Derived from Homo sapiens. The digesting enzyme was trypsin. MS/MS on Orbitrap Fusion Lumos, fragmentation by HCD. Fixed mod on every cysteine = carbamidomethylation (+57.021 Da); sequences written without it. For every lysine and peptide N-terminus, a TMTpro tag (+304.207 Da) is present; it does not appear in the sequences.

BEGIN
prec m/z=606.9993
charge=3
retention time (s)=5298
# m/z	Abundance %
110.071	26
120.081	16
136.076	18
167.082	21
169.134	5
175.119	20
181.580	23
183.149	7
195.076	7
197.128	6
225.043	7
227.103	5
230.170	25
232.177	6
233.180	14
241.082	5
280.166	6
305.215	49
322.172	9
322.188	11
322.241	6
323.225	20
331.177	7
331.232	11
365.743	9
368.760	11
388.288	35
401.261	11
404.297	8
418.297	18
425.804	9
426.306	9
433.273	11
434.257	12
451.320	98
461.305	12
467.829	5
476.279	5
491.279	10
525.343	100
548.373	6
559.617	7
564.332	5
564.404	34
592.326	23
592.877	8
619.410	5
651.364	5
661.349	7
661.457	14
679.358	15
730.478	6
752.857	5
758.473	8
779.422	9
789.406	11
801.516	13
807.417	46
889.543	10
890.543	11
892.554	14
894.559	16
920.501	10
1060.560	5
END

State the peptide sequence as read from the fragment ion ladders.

The precursor ion (m/z 606.9993, charge 3+) has a neutral mass of 1817.976 Da.

y ions: C-terminus first, starting mass water plus a proton (19.018):
y1 451.320: +432.302 = K(+304.21)
y2 564.404: +113.084 = L/I
y3 661.457: +97.053 = P
Last y ion to MH+: 1157.53 = a stretch of undetermined residues

In the b series, reading runs from the N-terminus and begins at a proton (1.007):
b1 434.257: +433.250 = E with the terminal +304.21
b2 491.279: +57.022 = G
b3 592.326: +101.047 = T
b4 679.358: +87.032 = S
b5 807.417: +128.059 = Q
b6 920.501: +113.084 = L/I

Between the cleavages of b 920.501 and y 661.457, by the precursor mass: 238.03 = a stretch of undetermined residues

So far the sequence reads EGTSQL[gap 238.03]PLK, with masses in place of the unread parts. L = Leu or Ile.

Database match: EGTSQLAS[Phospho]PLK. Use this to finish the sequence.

AS[Phospho] weighs 238.035, for the gap of 238.03.
Calculated mass 1817.979 Da; observed 1817.976 Da.

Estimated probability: 0.99
Assignments:
305.215 → cleaved tag
331.232 → y(3)^2
365.743 → y(4)-H3PO4^2
401.261 → y(5)-H3PO4^2
434.257 → b(1)
451.320 → y(1)
491.279 → b(2)
564.332 → a(3)
564.404 → y(2)
592.326 → b(3)
651.364 → a(4)
661.349 → b(4)-H2O
661.457 → y(3)
679.358 → b(4)
730.478 → y(4)-H3PO4
779.422 → a(5)
789.406 → b(5)-H2O
801.516 → y(5)-H3PO4
807.417 → b(5)
920.501 → b(6)
1060.560 → b(8)-H3PO4